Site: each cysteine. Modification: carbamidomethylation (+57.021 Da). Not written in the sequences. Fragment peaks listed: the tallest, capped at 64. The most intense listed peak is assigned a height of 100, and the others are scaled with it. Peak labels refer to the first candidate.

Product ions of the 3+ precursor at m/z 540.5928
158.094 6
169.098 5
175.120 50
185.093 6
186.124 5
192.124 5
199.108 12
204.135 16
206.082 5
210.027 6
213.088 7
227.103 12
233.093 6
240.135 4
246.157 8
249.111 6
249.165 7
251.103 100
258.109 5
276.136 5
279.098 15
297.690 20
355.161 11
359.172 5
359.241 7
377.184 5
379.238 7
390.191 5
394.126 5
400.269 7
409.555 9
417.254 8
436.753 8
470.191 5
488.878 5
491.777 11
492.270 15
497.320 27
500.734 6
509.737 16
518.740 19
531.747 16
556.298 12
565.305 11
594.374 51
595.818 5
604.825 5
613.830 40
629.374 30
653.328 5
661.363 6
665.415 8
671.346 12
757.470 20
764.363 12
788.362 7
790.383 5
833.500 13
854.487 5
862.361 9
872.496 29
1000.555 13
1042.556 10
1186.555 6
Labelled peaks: {"251.103": "a2+", "175.120": "y1+", "613.830": "y11++", "629.374": "y6+", "872.496": "y8+", "757.470": "y7+", "492.270": "y9-NH3++", "279.098": "b2+", "1000.555": "y9+", "227.103": "int PE", "556.298": "y10-H2O++", "671.346": "y12++", "199.108": "int PE-CO", "565.305": "y10++", "355.161": "int PEQ", "409.555": "y11+++", "246.157": "y2+", "436.753": "y8++", "213.088": "int DP", "359.241": "y3+", "379.238": "y7++", "185.093": "int DP-CO", "158.094": "y1-NH3+", "470.191": "int DPEQ", "604.825": "y11-H2O++", "186.124": "int KG", "394.126": "b3+", "258.109": "int EQ"}
Top hit: DYDPEQN(deam)KGNVLAR
ID confidence: 0.99
Monoisotopic mass: 1618.7587 Da | Precursor error: -1.3 ppm | Bonds covered: 10 of 13 | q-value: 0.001 | Measured neutral mass: 1618.757 Da | Stretches of unproven order: D1-Y2, G9-V11

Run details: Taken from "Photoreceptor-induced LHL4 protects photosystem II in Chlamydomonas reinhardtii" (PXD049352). The analysed material came from Chlamydomonas reinhardtii. The study examines how the LHC-like protein LHL4, induced by UV-B and blue light photoreceptor signalling in Chlamydomonas reinhardtii, protects photosystem II under light stress. Crosslinking mass spectrometry was applied to LHL4-containing blue native gel bands from thylakoids to map its interaction with monomeric photosystem II core complexes. Proteins were digested with trypsin. The spectra were recorded on Orbitrap Exploris 480.